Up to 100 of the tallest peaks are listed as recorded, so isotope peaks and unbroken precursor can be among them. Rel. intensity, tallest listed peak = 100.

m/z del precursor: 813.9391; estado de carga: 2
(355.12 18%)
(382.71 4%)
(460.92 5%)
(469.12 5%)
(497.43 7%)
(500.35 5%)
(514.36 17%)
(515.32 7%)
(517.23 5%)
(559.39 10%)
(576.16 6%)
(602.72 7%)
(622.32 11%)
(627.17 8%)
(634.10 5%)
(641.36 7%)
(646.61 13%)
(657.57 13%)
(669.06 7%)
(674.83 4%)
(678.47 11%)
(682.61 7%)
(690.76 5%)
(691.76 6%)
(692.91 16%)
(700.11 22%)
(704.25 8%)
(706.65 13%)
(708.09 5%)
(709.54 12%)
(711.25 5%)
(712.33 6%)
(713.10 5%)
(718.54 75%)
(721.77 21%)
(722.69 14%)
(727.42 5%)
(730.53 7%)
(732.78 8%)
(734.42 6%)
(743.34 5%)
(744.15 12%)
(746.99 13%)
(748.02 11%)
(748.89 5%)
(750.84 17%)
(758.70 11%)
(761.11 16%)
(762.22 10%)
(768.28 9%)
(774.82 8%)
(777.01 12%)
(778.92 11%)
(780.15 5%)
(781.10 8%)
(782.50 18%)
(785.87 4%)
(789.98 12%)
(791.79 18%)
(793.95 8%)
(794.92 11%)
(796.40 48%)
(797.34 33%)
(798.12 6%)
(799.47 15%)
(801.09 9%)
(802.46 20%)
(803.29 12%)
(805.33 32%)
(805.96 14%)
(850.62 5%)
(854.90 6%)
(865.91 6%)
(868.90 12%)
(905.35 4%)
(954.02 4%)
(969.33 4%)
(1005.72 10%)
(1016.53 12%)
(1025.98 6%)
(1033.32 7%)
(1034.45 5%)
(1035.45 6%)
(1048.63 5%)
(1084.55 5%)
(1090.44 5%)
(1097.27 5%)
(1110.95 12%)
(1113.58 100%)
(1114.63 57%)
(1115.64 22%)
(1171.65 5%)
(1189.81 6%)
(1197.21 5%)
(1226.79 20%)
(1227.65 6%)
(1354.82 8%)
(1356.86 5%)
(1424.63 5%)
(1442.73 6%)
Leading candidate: NASQLPTLGIDQELK [very strong]
PTMs: none | Calculated mass: 1625.8625 Da | Error: +0.7 ppm | Intensity explained: 28% | Backbone bonds with an ion: 8 of 14 | Protein's organism: Ceratopteris richardii | Precursor neutral mass: 1625.864 Da
Assignments:
ion	m/z
y4	517.23
y7	802.46
y9	1016.53
y10	1113.58
y11	1226.79
y12	1354.82
y13 2+	721.77
b5	514.36
b7	712.33
y6-H2O	727.42
b5-NH3	497.43
parent-H2O 2+	805.33
b5 M+1	515.32
y7 M+1	803.29
y10 M+1	1114.63
y11 M+1	1227.65

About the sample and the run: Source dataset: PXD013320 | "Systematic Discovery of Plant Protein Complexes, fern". Sample from Ceratopteris richardii. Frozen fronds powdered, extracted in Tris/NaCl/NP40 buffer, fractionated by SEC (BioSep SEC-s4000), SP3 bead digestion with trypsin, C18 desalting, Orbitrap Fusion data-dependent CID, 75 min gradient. The sample: run type: fraction series; material: frond extract; extract: native extract, size exclusion chromatography. Enzyme used for proteolysis: trypsin. These spectra were measured on Orbitrap Fusion. Low-resolution MS/MS; allow 0.5 m/z on fragment masses.